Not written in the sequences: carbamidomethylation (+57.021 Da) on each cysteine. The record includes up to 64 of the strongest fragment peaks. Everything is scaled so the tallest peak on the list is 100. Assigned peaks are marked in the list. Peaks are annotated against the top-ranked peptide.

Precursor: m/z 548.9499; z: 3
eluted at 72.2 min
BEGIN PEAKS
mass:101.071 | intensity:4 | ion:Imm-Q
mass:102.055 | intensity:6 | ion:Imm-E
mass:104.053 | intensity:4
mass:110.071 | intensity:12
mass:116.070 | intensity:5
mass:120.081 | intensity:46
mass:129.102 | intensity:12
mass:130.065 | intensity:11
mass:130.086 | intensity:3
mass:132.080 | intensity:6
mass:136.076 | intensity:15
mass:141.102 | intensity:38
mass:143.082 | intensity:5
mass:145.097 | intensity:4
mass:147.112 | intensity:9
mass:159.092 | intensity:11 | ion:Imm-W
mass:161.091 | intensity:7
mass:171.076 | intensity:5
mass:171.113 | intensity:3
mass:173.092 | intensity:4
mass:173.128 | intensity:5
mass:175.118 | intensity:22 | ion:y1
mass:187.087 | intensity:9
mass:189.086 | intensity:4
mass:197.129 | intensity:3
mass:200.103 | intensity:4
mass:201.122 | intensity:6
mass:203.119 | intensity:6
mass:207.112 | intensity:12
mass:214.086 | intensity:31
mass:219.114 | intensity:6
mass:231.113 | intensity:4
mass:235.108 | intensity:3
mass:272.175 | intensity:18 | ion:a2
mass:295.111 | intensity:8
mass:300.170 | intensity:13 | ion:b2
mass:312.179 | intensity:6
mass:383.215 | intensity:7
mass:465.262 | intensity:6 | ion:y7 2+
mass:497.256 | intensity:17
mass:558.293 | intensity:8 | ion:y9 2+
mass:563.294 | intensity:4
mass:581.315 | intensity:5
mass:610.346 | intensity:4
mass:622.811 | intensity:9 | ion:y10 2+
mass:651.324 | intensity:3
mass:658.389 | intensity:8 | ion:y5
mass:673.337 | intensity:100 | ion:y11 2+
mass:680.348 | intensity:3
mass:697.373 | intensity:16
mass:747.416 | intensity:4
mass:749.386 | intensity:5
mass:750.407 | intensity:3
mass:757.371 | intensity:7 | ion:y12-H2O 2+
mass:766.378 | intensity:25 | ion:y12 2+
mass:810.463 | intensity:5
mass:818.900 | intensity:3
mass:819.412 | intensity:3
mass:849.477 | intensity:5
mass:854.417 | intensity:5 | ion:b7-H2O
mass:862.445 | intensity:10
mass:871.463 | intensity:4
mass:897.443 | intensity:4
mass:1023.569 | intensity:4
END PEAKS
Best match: LWTEADRDEQLIR [0.99]
Calculated mass: 1643.8267 Da | Precursor error: +0.7 ppm | Bonds covered: 7 of 12 | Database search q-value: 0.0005 | Observed mass: 1643.828 Da | Stretches of unproven order: A5-D6, R7-D8, E9-I12
Probable co-eluting peptide: FM[Oxidation]STADETMHNVISLNAHR/4 at m/z 548.26, with b2 295.111, y2 312.179, y3 383.215, y4 497.256, y6 697.373, y7 810.463, y9 1023.569

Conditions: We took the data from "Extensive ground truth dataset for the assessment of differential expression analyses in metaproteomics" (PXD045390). Digestion: trypsin. Fragmentation was carried out by HCD, with Orbitrap Exploris 480 as the instrument.